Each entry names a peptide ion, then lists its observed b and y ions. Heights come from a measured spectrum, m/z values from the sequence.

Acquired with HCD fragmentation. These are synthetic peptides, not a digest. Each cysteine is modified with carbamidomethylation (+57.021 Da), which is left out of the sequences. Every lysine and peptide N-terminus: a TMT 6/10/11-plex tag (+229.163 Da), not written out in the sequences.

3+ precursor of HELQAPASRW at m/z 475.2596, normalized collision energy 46
184.118 | 0.09 b(1)++
205.097 | 0.03 y(1)
248.639 | 0.10 b(2)++
305.182 | 0.04 b(3)++
308.664 | 0.01 y(5)++
361.198 | 0.02 y(2)
367.229 | 0.79 b(1)
448.230 | 0.08 y(3)
496.272 | 1.00 b(2)
519.267 | 0.23 y(4)
609.356 | 0.26 b(3)
616.320 | 0.32 y(5)
687.357 | 0.08 y(6)
737.414 | 0.05 b(4)
815.416 | 0.01 y(7)

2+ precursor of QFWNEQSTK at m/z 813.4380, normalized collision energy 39
358.229 | 1.00 b(1)
376.276 | 0.37 y(1)
477.323 | 0.30 y(2)
505.297 | 0.50 b(2)
564.355 | 0.28 y(3)
691.377 | 0.16 b(3)
692.414 | 0.20 y(4)
805.419 | 0.22 b(4)
821.457 | 0.11 y(5)
934.462 | 0.13 b(5)
935.500 | 0.19 y(6)
1062.521 | 0.06 b(6)
1121.579 | 0.10 y(7)
1149.553 | 0.03 b(7)
1250.600 | 0.02 b(8)
1268.647 | 0.07 y(8)

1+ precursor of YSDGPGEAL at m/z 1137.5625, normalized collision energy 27
393.234 | 0.16 b(1)
480.266 | 0.08 b(2)
486.256 | 0.03 y(5)
543.277 | 0.02 y(6)
595.292 | 1.00 b(3)
652.314 | 0.15 b(4)
745.336 | 0.03 y(8)
749.367 | 0.02 b(5)
806.388 | 0.05 b(6)
935.431 | 0.35 b(7)
1006.468 | 0.23 b(8)

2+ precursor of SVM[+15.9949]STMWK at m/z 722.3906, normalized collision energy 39
317.202 | 1.00 b(1)
376.276 | 0.93 y(1)
416.271 | 0.60 b(2)
562.355 | 0.60 y(2)
693.396 | 0.33 y(3)
751.386 | 0.07 b(5)
794.443 | 0.27 y(4)
881.475 | 0.27 y(5)

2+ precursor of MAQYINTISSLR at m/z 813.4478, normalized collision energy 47
175.119 | 0.76 y(1)
288.203 | 0.12 y(2)
361.211 | 0.74 b(1)
375.235 | 0.09 y(3)
432.248 | 0.52 b(2)
462.267 | 0.10 y(4)
560.306 | 1.00 b(3)
575.351 | 0.06 y(5)
676.399 | 0.04 y(6)
723.370 | 0.58 b(4)
790.442 | 0.04 y(7)
836.454 | 0.13 b(5)
903.526 | 0.04 y(8)
950.497 | 0.10 b(6)
1051.544 | 0.02 b(7)
1066.589 | 0.02 y(9)
1194.648 | 0.02 y(10)
1265.685 | 0.02 y(11)

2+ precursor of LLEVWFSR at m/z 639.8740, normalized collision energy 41
175.119 | 0.49 y(1)
262.151 | 0.11 y(2)
343.254 | 0.41 b(1)
409.219 | 0.10 y(3)
456.338 | 0.24 b(2)
585.381 | 1.00 b(3)
595.299 | 0.13 y(4)
684.449 | 0.73 b(4)
694.367 | 0.29 y(5)
823.410 | 0.12 y(6)
870.529 | 0.18 b(5)
936.494 | 0.24 y(7)
1017.597 | 0.03 b(6)

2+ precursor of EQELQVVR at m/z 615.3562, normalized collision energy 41
175.119 | 0.83 y(1)
274.187 | 0.10 y(2)
359.213 | 0.27 b(1)
373.256 | 0.08 y(3)
487.271 | 0.27 b(2)
501.314 | 0.07 y(4)
614.398 | 0.28 y(5)
616.314 | 1.00 b(3)
729.398 | 0.62 b(4)
743.441 | 0.08 y(6)
857.457 | 0.75 b(5)
871.500 | 0.26 y(7)
956.525 | 0.17 b(6)

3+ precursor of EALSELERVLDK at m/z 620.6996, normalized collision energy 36
359.213 | 0.27 b(1)
376.276 | 1.00 y(1)
430.282 | 0.27 y(5)++
491.303 | 0.45 y(2)
543.334 | 0.27 b(3)
551.345 | 0.55 y(7)++
579.322 | 0.27 b(8)++
604.387 | 0.55 y(3)
630.366 | 0.18 b(4)
703.455 | 0.36 y(4)
742.912 | 0.91 b(11)++
751.443 | 0.27 y(11)++
759.409 | 0.64 b(5)
872.493 | 0.27 b(6)
1001.535 | 0.18 b(7)

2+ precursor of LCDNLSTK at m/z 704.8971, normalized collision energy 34
343.254 | 0.42 b(1)
376.276 | 0.32 y(1)
477.323 | 0.32 y(2)
503.285 | 0.16 b(2)
564.355 | 0.32 y(3)
618.312 | 1.00 b(3)
677.440 | 0.16 y(4)
732.355 | 0.26 b(4)
791.482 | 0.74 y(5)
845.439 | 0.26 b(5)
906.509 | 0.21 y(6)
932.471 | 0.16 b(6)
1033.519 | 0.11 b(7)
1066.540 | 0.47 y(7)

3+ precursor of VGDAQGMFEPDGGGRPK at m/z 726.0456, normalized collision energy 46
237.168 | 0.04 y(2)++
329.239 | 0.20 b(1)
372.240 | 0.01 y(5)++
376.276 | 0.23 y(1)
386.260 | 0.14 b(2)
400.751 | 0.28 y(6)++
473.328 | 0.70 y(2)
501.287 | 1.00 b(3)
506.790 | 0.06 y(8)++
572.324 | 0.29 b(4)
686.451 | 0.01 y(4)
700.383 | 0.24 b(5)
757.404 | 0.49 b(6)
800.494 | 0.28 y(6)
838.425 | 0.03 y(14)++
888.445 | 0.11 b(7)
915.521 | 0.04 y(7)
1012.574 | 0.14 y(8)
1035.513 | 0.02 b(8)
1141.616 | 0.01 y(9)
1164.556 | 0.02 b(9)
1288.685 | 0.02 y(10)
1476.747 | 0.02 y(12)

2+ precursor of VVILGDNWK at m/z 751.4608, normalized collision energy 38
329.239 | 1.00 b(1)
376.276 | 0.45 y(1)
428.307 | 0.96 b(2)
541.391 | 0.69 b(3)
562.355 | 0.21 y(2)
654.475 | 0.32 b(4)
676.398 | 0.56 y(3)
711.497 | 0.09 b(5)
791.425 | 0.10 y(4)
826.524 | 0.28 b(6)
848.446 | 0.42 y(5)
940.567 | 0.10 b(7)
961.530 | 0.30 y(6)
1074.615 | 0.20 y(7)
1126.646 | 0.03 b(8)
1173.683 | 0.22 y(8)